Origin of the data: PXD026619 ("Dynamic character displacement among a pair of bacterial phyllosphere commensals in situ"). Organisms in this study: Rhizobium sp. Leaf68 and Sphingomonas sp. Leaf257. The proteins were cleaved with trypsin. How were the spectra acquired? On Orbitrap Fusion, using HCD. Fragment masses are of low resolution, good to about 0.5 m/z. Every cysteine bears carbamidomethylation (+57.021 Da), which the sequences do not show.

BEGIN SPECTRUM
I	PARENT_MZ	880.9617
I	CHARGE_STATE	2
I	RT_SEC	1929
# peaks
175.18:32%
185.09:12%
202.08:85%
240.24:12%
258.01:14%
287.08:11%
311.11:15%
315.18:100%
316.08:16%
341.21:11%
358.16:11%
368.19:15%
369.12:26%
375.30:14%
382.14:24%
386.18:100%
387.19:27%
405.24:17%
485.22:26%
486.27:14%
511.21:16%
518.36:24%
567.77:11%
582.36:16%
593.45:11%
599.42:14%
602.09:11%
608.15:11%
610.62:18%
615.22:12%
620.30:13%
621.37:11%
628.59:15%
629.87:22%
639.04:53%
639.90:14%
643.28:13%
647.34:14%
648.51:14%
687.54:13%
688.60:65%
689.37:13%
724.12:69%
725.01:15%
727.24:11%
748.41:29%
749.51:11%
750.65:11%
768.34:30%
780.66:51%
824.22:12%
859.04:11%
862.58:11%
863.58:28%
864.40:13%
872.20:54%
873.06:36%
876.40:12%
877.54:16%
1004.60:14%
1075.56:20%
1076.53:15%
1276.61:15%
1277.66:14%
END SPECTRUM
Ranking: {"SNLAVGGSAQKTELTER": "99%"}
Molecular formula: C72H125N23O28; Monoisotopic mass: 1759.9064 Da; Matched intensity: 62%; Source protein: Glutathione synthetase (gshB, A0A7Y7QTA2); Location: 236-252
Peak annotations:
175.18	y1
185.09	b2-NH3
202.08	b2
287.08	y2-NH3 or a3
315.18	b3
358.16	a4
368.19	b4-H2O
369.12	b4-NH3
386.18	b4
405.24	y3
485.22	b5
518.36	y4
599.42	b7
610.62	y11(2+)
639.04	y12(2+)
647.34	y5
688.60	y13(2+)
724.12	y14(2+)
748.41	y6
749.51	y6 13C
780.66	y15(2+)
872.20	parent-H2O(2+)
876.40	y7
1004.60	y8
1075.56	y9
1076.53	y9 13C
1276.61	y12
1277.66	y12 13C